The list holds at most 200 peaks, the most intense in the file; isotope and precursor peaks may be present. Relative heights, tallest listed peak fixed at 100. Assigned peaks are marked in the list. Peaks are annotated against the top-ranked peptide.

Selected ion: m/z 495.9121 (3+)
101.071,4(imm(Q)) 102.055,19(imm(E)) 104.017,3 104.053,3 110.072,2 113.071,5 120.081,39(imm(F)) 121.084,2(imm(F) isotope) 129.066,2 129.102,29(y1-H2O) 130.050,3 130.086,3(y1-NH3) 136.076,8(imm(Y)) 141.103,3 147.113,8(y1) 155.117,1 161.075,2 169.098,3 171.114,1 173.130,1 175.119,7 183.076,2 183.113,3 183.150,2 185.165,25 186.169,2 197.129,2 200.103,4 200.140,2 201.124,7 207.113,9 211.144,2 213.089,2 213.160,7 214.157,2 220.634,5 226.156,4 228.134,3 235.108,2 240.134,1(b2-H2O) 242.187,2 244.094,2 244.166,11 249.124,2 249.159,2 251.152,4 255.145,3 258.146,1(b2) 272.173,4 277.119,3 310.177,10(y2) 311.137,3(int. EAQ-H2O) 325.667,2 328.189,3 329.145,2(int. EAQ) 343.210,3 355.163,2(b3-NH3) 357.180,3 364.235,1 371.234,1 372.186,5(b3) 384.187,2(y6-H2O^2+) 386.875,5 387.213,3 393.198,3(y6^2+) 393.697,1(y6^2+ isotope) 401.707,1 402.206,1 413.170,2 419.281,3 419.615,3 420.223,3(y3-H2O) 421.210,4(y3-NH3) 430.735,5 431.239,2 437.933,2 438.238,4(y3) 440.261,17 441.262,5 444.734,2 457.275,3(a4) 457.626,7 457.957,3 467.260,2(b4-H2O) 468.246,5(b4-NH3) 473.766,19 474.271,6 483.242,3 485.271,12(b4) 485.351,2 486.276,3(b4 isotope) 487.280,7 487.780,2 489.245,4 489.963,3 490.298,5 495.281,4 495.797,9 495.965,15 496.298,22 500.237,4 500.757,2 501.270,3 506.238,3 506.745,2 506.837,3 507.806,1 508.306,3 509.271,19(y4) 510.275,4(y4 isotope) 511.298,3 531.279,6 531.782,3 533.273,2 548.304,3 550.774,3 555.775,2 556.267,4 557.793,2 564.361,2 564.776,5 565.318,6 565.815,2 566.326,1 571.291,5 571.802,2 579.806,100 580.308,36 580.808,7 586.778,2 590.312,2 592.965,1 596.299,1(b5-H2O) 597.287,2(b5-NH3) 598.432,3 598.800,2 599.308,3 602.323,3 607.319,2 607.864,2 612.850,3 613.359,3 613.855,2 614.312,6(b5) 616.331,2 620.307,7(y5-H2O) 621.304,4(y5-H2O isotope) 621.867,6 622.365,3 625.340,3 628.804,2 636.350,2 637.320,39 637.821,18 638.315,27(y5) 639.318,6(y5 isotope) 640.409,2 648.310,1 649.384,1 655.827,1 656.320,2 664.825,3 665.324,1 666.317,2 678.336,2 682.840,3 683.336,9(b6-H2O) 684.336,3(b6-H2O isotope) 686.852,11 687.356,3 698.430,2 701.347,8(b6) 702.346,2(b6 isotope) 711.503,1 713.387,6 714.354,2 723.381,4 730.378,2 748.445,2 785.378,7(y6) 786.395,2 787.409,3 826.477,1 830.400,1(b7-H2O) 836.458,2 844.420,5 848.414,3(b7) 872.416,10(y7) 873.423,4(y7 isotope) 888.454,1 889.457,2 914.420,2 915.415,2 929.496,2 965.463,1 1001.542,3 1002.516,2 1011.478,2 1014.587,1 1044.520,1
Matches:
1) KENLESFEAQYK, firm
Formula: C66H100N16O23
Precursor error: -0.2 ppm
Cleavages seen: 10 of 11
From protein: ATP-dependent zinc metalloprotease FtsH (ftsH, B2UMY1)
Measured neutral mass: 1484.714 Da

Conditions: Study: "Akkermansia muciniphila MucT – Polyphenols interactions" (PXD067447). In terms of species, the sample is from Akkermansia muciniphila ATCC BAA-835. Experimental condition: strain: MucT (ATCC BAA-835); material: cells; medium: basal medium; treatment: vehicle control; time: 21 h. enzyme=trypsin. The mass spectrometer used was Orbitrap Exploris 480, with HCD as the fragmentation method.